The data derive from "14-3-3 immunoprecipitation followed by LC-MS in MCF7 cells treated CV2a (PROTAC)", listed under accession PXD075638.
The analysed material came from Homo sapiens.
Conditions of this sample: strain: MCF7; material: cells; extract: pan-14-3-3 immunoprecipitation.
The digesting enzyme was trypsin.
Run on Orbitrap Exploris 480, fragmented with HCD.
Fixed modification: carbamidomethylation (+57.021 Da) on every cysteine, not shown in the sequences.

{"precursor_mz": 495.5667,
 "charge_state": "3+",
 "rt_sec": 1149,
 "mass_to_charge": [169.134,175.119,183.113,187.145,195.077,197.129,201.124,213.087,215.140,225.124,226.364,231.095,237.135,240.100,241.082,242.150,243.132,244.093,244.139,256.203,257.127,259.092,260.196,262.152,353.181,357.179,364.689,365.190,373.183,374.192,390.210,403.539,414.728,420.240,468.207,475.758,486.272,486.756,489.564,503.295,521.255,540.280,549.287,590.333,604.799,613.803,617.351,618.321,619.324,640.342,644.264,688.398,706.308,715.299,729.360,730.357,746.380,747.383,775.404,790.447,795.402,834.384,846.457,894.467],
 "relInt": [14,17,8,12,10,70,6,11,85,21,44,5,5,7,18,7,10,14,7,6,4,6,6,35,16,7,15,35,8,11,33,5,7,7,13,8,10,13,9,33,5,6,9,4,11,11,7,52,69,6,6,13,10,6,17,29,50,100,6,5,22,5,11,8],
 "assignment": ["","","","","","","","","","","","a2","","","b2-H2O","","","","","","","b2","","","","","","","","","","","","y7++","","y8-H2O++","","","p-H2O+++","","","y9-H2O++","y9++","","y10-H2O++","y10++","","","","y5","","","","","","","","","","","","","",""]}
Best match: EEEEEAKHNLEK, low, 40% or another sequence or form, low, 60%
Measured neutral mass: 1483.678 Da